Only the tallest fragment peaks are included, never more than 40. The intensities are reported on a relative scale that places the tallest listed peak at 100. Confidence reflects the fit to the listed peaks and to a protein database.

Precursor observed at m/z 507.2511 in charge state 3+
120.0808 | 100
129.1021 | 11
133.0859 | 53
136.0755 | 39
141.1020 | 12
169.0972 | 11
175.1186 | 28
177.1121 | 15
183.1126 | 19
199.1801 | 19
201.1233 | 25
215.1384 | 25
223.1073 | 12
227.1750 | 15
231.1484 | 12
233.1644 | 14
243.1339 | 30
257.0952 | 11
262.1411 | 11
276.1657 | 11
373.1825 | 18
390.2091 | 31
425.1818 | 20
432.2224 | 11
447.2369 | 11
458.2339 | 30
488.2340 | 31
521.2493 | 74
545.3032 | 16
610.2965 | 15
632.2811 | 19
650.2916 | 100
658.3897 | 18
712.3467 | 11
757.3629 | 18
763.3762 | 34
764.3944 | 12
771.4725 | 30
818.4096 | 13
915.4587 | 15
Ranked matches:
#1 (cam)-KNFYFLEMNTR (toss-up, 60%)
#2 other (toss-up, 40%)
Identified fragments: {"120.08": "F immonium", "650.29": "y5", "521.25": "y4", "136.08": "Y immonium", "763.38": "y6", "390.21": "y3", "243.13": "internal-LE", "175.12": "y1", "215.14": "internal-LE-CO", "425.18": "internal-NFY", "632.28": "y5-H2O", "757.36": "b5", "373.18": "y3-NH3", "610.30": "b4", "276.17": "y2", "447.24": "b3"}

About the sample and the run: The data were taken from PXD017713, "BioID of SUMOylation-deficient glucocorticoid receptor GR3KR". Species of origin: Homo sapiens. Experimental condition: strain: Flp-In 293 T-REx; material: cells; genotype: BirA*-GR3KR SUMOylation-deficient glucocorticoid receptor (K277,293,703R), tetracycline-inducible; treatment: dexamethasone; time: 6 h; extract: Strep-Tactin biotin pull-down. Proteins were cut into peptides with trypsin. MS2 spectra: HCD, acquired on LTQ Orbitrap Elite.